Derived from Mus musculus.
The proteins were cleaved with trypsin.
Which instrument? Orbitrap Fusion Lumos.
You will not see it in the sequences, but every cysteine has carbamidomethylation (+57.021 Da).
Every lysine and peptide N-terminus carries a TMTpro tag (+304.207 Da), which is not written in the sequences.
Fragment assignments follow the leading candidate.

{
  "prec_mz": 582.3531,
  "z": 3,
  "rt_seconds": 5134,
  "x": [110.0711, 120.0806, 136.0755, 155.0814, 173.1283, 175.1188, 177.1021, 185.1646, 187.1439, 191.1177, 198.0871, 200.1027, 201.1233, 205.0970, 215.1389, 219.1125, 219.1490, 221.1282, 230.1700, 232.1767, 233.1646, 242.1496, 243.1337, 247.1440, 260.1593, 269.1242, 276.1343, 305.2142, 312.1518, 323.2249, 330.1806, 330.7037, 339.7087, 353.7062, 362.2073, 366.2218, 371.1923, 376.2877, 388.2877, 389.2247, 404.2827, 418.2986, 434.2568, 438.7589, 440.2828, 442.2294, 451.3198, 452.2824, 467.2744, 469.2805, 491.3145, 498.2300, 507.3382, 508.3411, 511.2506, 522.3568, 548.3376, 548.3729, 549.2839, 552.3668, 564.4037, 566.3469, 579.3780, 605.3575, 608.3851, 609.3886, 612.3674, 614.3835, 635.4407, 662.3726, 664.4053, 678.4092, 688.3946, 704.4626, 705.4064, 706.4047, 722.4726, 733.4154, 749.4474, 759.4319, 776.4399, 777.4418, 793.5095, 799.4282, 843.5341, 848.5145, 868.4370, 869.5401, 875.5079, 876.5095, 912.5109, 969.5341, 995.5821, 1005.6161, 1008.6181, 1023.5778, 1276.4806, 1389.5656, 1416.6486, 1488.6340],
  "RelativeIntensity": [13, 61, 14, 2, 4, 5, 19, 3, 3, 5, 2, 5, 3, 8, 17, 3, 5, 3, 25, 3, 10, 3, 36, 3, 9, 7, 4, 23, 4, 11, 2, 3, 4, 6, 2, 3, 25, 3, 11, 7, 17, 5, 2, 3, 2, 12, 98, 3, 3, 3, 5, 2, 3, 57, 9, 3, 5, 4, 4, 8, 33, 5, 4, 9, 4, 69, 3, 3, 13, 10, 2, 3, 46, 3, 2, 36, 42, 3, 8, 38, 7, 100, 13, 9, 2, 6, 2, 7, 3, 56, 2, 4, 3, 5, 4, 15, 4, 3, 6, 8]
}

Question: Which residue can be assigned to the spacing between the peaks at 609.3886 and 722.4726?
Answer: The two peaks differ by 113.0840; this matches leucine or isoleucine (L/I), residue mass 113.0841.

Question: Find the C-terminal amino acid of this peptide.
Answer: K, that is, lysine.

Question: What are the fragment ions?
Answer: 120.0806 [Imm-F], 187.1439 [int(IT-CO)], 215.1389 [int(IT)], 219.1490 [int(VF-CO)], 247.1440 [int(VF)], 305.2142 [cleaved tag], 362.2073 [int(FIT)], 376.2877 [a1], 404.2827 [b1], 451.3198 [y1], 491.3145 [b2], 508.3411 [y2], 548.3376 [b3], 605.3575 [b4], 609.3886 [y3], 678.4092 [a5], 688.3946 [b5-H2O], 704.4626 [y4-H2O], 706.4047 [b5], 722.4726 [y4], 749.4474 [a6], 759.4319 [b6-H2O], 777.4418 [b6], 848.5145 [a7], 869.5401 [y5], 876.5095 [b7], 995.5821 [a8], 1023.5778 [b8]

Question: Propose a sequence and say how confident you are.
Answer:
1) VSGGTAVFITGK, 0.99

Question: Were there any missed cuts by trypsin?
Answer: No missed sites.